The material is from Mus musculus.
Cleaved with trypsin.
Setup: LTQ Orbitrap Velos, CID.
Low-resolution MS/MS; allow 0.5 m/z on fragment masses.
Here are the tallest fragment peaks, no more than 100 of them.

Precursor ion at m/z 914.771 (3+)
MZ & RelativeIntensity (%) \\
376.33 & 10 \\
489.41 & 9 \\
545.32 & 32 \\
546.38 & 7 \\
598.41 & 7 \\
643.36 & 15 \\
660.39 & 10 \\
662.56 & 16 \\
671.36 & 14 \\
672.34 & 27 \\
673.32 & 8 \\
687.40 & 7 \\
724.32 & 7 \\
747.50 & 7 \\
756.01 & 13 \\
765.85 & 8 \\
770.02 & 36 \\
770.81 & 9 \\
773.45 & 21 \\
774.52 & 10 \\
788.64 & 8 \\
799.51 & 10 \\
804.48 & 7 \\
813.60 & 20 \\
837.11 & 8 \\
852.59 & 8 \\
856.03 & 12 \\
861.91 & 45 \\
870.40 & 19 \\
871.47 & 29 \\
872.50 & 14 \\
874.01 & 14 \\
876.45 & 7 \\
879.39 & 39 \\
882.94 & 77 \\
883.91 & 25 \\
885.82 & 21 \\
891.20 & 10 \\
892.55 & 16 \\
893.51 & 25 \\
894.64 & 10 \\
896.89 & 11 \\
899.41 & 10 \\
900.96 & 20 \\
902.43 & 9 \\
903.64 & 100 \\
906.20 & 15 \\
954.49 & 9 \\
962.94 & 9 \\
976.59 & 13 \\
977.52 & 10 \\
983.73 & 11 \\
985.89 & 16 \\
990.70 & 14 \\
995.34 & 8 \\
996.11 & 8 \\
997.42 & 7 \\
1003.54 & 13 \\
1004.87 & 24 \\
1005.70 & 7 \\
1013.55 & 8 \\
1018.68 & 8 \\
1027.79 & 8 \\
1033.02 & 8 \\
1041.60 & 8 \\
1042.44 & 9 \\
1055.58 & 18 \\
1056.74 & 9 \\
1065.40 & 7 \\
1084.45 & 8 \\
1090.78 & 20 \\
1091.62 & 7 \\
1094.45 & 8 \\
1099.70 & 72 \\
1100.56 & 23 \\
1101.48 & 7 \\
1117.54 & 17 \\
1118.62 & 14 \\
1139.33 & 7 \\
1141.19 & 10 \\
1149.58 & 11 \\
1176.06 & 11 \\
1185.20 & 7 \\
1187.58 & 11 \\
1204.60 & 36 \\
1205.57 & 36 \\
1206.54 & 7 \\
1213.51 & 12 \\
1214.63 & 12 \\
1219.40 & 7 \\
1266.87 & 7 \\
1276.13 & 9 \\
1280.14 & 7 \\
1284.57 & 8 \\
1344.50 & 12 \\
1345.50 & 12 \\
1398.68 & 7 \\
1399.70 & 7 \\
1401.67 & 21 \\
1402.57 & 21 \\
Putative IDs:
1) [TMT6plex]-NSC[Nethylmaleimide]IVC[Nethylmaleimide]NMGHSNTEIDVASLR (confidence 99%)
Modifications: a TMT 6/10/11-plex tag on the N-terminus, N-ethylmaleimide on C3 and N-ethylmaleimide on C6 | Intensity explained: 36% | Bond coverage: 12 of 20 | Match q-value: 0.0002 | Order taken from the database: N1-V5, C6-N7, V17-L20
Peak annotations:
545.32	y_5+
660.39	y_6+ +D
773.45	y_7+ +I
902.43	y_8+ +E
1003.54	y_9+ +T
1117.54	y_10+ +N
1204.60	y_11+ +S
671.36	y_12++ +H
1398.68	y_13+ +G
871.47	b_5+
1213.51	b_7+ +C[Nethylmaleimide]N
1344.50	b_8+ +M
1401.67	b_9+ +G
770.02	b_10++ +H
870.40	b_12++ +SN
1099.70	b_16++
1284.57	b_20++
643.36	y_6-NH3+
1187.58	y_11-NH3+
804.48	b_11-H2O++
976.59	b_14-H2O++
1033.02	b_15-H2O++
813.60	b_11++ or y_15-H2O++
985.89	y_17++ or b_14++
1042.44	y_18++ or b_15++
546.38	y_5+ isotope
774.52	y_7+ isotope
872.50	b_5+ isotope
1118.62	y_10+ isotope
1345.50	b_8+ isotope
1399.70	y_13+ isotope
1402.57	b_9+ isotope